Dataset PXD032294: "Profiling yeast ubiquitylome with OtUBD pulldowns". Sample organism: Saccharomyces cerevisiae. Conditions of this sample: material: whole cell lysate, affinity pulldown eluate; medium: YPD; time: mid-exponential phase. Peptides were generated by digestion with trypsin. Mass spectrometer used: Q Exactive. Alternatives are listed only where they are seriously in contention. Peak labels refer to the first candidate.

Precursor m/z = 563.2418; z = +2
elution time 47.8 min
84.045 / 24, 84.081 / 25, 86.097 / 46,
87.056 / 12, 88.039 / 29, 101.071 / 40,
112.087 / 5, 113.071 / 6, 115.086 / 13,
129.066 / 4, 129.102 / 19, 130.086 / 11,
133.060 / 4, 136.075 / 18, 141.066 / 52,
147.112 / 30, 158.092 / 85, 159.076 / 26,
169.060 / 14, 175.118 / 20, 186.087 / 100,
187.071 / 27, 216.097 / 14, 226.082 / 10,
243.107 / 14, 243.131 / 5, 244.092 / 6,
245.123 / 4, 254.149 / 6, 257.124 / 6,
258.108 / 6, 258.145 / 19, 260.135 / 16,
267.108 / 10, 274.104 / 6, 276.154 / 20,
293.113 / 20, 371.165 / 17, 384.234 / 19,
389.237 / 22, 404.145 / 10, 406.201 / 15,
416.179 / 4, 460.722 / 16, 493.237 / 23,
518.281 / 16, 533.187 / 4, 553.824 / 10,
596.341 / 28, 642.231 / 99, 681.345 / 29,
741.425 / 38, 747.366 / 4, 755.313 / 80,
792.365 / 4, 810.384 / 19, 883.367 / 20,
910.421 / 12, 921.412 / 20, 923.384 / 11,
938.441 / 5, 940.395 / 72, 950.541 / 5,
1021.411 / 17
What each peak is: imm Q-NH3 at 84.045 | imm L/I at 86.097 | a1 at 87.056 | imm Q at 101.071 | imm R-NH3 at 112.087 | internal-AG at 129.066 | a2 at 158.092 | b2-NH3 at 169.060 | y1 at 175.118 | b2 at 186.087 | b3-NH3 at 226.082 | b3 at 243.107 | y2-NH3 at 245.123 | internal-AGQ at 257.124 | b4 at 371.165 | y4 at 406.201 | y5 at 493.237 | y6 at 642.231 | y7 at 755.313 | y8 at 883.367 | y9 at 940.395
Peptide matches:
* NAGQIC(+45.99)SSGSR | 99%
PTMs: methylthio (MMTS) blocking on C6
Elemental formula: C41H72N16O17S2
Calculated monoisotopic mass: 1124.4703 Da
Precursor error: -1.1 ppm
Explained intensity: 51%
Cleavages seen: 7 of 10
Taxon: Saccharomyces cerevisiae
Residues whose order the peaks leave open: N1-A2, S8-S10
Looks chimeric with: ADQEYEIEK (2+), giving y1 at 147.112 | b2 at 187.071 | y2 at 276.154 | y3 at 389.237 | y4 at 518.281 | y5 at 681.345 | y6 at 810.384 | y7 at 938.441